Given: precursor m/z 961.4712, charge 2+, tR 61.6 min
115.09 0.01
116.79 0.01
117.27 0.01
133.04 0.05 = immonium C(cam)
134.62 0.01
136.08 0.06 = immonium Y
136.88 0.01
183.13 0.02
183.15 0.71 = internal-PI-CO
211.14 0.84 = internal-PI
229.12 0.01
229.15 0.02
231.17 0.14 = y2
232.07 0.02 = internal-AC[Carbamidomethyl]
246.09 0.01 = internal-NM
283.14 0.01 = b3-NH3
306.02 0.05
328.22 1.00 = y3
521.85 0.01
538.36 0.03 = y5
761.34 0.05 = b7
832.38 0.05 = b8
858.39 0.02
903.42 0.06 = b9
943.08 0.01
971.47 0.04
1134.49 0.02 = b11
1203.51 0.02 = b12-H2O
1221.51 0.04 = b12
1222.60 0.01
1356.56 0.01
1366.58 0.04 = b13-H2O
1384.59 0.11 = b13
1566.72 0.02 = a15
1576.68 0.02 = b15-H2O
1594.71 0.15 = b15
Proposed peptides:
* GKNMC[Carbamidomethyl]GLAAC[Carbamidomethyl]ASYPIPLV, probability 90%
Modified residues: carbamidomethylation on C5 and carbamidomethylation on C10
Elemental formula: C83H136N22O24S3
Share of listed intensity explained: 93%
Cleavages seen: 8 of 17
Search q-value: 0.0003
Protein match: Pro-cathepsin H (CTSH, P09668)
Position in protein: 318-335
Observed mass: 1920.928 Da

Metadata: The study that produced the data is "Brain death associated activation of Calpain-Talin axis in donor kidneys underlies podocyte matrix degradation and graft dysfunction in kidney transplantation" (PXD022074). The sample derives from Homo sapiens. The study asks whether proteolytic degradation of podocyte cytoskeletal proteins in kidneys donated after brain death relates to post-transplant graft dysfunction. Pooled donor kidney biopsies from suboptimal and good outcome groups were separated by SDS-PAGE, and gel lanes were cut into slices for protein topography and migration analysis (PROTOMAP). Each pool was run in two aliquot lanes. Sample conditions: run type: fraction series; material: kidney cortex biopsy, pooled; fraction: gel slice 19. Digested with trypsin. Source instrument: Q Exactive HF.